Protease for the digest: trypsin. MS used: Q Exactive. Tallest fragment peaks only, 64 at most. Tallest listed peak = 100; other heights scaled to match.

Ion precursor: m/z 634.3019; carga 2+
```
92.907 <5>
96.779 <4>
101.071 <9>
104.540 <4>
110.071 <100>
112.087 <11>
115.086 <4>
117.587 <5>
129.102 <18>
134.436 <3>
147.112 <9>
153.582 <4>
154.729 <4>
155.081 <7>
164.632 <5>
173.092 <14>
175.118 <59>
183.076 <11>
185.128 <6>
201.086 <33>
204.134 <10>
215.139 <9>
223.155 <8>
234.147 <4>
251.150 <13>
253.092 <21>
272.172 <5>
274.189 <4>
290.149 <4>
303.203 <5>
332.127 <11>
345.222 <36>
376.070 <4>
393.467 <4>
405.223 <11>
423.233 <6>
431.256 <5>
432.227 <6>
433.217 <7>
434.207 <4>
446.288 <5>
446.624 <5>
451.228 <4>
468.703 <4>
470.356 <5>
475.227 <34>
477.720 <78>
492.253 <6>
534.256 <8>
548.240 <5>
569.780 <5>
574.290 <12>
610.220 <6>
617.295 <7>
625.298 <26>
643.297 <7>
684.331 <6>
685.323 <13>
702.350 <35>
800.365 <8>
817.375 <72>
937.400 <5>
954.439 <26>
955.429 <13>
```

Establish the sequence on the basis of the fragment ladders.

The precursor sits at m/z 634.3019 with charge 2+, so the neutral mass is 1266.589 Da.

y ions, from the C-terminus, starting at water plus a proton (19.018):
y1 175.118: +156.100 = R
y2 274.189: +99.071 = V
y3 345.222: +71.033 = A
y5 574.290: +229.068 = a gap that may be D + N (this step gives no order)
y6 702.350: +128.060 = Q
y7 817.375: +115.025 = D
y8 954.439: +137.064 = H
Difference between MH+ and the last y ion: 313.16 = unidentified residues

b series, read from the N-terminus, starting from a proton (1.007):
b2 201.086: +200.079 = a gap that may be A + E, or C + P (this step gives no order)
b4 451.228: +250.142 = a gap that may be H + L/I (this step gives no order)

The complement of y 954.439 lies 113.08 from b 201.086: L/I

Result: [200.079 Da]LHDQ[229.068 Da]AVR, incomplete where a mass is shown. Mass does not tell L from I, so L stands for either.

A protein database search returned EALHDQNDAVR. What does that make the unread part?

EA accounts for the 200.079 gap (calc. 200.080).
ND accounts for the 229.068 gap (calc. 229.070).
Peptide mass: 1266.595 Da (calculated).

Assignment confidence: 99%
Marked peaks: 101.071 imm. Q; 110.071 imm. H; 112.087 imm. R-NH3; 173.092 a2; 175.118 y1; 183.076 b2-H2O; 185.128 int AL; 201.086 b2; 223.155 int LH-CO; 251.150 int LH; 253.092 int HD; 274.189 y2; 345.222 y3; 423.233 a4; 433.217 b4-H2O; 451.228 b4; 477.720 y8++; 534.256 y9++; 548.240 b5-H2O; 569.780 y10++; 574.290 y5; 625.298 precursor-H2O++; 685.323 y6-NH3; 702.350 y6; 817.375 y7; 937.400 y8-NH3; 954.439 y8